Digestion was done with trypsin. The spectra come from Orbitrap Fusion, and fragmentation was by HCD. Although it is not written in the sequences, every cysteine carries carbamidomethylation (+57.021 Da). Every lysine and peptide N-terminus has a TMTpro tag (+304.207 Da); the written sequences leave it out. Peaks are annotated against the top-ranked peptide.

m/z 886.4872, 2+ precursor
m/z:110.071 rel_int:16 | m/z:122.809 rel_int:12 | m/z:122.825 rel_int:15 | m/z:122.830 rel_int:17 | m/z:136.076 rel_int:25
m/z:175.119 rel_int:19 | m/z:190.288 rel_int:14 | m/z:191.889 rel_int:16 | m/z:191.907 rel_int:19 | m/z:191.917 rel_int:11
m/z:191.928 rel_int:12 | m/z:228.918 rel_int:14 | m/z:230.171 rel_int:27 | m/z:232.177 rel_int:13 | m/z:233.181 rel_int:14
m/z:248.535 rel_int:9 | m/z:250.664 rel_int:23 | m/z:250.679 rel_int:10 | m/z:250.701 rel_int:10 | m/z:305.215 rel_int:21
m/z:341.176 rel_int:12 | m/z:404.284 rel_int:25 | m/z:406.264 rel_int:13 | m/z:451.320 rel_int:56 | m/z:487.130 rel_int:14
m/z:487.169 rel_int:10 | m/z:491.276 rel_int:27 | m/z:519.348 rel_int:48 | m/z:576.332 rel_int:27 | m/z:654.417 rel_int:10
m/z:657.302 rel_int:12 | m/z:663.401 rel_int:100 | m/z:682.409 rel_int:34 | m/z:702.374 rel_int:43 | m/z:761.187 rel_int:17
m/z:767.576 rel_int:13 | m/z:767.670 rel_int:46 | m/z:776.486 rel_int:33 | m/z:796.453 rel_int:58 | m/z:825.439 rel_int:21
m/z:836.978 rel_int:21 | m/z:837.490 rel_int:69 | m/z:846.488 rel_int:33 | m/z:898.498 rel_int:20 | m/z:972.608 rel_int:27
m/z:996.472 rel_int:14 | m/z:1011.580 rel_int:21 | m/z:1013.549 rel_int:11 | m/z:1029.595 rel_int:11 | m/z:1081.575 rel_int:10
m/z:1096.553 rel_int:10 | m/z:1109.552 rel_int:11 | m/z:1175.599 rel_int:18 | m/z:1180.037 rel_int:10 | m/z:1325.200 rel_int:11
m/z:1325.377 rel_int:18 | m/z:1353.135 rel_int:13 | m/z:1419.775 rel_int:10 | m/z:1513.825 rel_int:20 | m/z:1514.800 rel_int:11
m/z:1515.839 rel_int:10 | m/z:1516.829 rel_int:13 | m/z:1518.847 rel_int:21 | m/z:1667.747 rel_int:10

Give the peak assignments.
y1 +K: 451.320
y3 +PD: 663.401
y4 +L: 776.486
y6 +PV: 972.608
b1 +V: 404.284
b3 +GD: 576.332
b7: 996.472
b8 +L: 1109.552
b5-H3PO4: 702.374
b7-H3PO4: 898.498
b8-H3PO4: 1011.580
precursor-H3PO4 2+: 837.490
cleaved tag: 305.215

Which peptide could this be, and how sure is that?
#1 VGDGS[Phospho]PVLPDK	high, 90%

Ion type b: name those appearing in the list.
b1, b3, b7 and b8.